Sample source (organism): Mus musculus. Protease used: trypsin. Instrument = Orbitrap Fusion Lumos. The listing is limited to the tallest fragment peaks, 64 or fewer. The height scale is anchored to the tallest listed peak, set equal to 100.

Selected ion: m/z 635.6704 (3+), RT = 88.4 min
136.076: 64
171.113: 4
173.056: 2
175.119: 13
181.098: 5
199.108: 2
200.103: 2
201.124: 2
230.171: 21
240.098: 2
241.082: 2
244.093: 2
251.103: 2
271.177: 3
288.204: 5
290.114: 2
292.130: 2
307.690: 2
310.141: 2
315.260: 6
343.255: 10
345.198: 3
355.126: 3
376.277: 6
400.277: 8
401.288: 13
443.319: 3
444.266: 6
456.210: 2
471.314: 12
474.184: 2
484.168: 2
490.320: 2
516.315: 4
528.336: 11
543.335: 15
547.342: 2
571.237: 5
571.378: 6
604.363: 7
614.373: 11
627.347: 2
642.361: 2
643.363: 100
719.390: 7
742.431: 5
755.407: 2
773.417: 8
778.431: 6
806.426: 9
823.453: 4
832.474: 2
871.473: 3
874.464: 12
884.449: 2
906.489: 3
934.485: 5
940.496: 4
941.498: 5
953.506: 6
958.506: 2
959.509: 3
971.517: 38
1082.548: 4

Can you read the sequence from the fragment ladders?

Charge 3+ and m/z 635.6704 put the neutral mass of the precursor at 1903.989 Da.

y series | from C-terminus | start H2O + H+ (19.018):
y1 175.119: +156.101 = R
y2 288.204: +113.085 = L/I
y3 401.288: +113.084 = L/I
y4 516.315: +115.027 = D
y6 773.417: +257.102 = possibly A + W, or C(+57.02) + P, or E + Q (order not shown)
y7 874.464: +101.047 = T
y8 971.517: +97.053 = P
From: last y ion; to: whole peptide (MH+); difference: 933.48 = an unread stretch

b ions, from the N-terminus, starting at a proton (1.007):
b1 343.255: +342.248 = L/I with the terminal +229.16
b2 400.277: +57.022 = G
b3 471.314: +71.037 = A
b4 528.336: +57.022 = G
b5 643.363: +115.027 = D
b6 806.426: +163.063 = Y
b7 934.485: +128.059 = Q

These steps get as far as (tmt)-LGAGDYQPT[257.102]DLLR, leaving the gaps open. Any L could be I.

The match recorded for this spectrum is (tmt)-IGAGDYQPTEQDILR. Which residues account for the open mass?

EQ accounts for the 257.102 gap (calc. 257.101).
Calculated mass 1903.984 Da; observed 1903.989 Da.

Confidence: 99%
Labelled peaks: [(175.119, "y1"), (288.204, "y2"), (401.288, "y3"), (516.315, "y4"), (773.417, "y6"), (874.464, "y7"), (971.517, "y8"), (343.255, "b1"), (400.277, "b2"), (471.314, "b3"), (528.336, "b4"), (643.363, "b5"), (806.426, "b6"), (934.485, "b7"), (271.177, "y2-17"), (627.347, "y5-17"), (755.407, "y6-18"), (953.506, "y8-18"), (1082.548, "y9-17"), (315.260, "a1"), (443.319, "a3"), (778.431, "a6"), (906.489, "a7"), (171.113, "PT-28 internal"), (173.056, "GD internal"), (181.098, "PT-18 internal"), (199.108, "PT internal"), (244.093, "QD internal"), (292.130, "YQ internal"), (456.210, "QPTE internal"), (474.184, "TEQD internal"), (571.237, "PTEQD internal"), (136.076, "immonium Y"), (230.171, "whole tag")]